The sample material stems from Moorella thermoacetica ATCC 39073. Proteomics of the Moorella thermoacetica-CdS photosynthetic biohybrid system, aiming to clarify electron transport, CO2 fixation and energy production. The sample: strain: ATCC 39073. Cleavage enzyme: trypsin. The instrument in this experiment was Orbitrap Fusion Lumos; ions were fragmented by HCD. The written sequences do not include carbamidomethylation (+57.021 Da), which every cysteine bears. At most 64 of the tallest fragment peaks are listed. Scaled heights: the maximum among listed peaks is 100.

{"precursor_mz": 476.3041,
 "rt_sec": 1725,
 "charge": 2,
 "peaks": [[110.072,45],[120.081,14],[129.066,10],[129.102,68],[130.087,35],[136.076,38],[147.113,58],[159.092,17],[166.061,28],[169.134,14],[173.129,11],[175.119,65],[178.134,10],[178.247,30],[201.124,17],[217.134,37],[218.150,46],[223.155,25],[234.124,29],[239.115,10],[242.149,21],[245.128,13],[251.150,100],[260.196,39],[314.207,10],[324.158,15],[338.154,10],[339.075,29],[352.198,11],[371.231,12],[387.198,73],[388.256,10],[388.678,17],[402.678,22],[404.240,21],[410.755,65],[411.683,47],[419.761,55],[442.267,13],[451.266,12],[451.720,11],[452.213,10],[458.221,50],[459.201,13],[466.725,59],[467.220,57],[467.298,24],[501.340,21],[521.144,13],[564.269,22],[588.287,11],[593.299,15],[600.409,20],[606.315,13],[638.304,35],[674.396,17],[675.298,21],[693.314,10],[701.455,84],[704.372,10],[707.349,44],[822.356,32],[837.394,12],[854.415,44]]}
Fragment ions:
| m/z | ion |
|---|---|
| 110.072 | H immonium |
| 129.102 | y1-H2O |
| 130.087 | y1-NH3 |
| 147.113 | y1 |
| 217.134 | b4-H2O^2 |
| 223.155 | a2 |
| 251.150 | b2 |
| 260.196 | y2 |
| 314.207 | int TVL |
| 352.198 | b3 |
| 371.231 | y3-NH3 |
| 388.256 | y3 |
| 410.755 | y7-H2O^2 |
| 419.761 | y7^2 |
| 442.267 | int TVLQ |
| 451.266 | b4 |
| 467.298 | precursor-H2O^2 |
| 501.340 | y4 |
| 600.409 | y5 |
| 674.396 | b6-H2O |
| 701.455 | y6 |
Putative peptide: LHTVLQLK - 0.99
Formula: C44H78N12O11
Calculated mass: 950.5913 Da
Bond coverage: 7 of 7
Source protein: Phenylacetate-coenzyme A ligase (Moth_2278, Q2RG74)
Residues: 398-405
Taxon: Moorella thermoacetica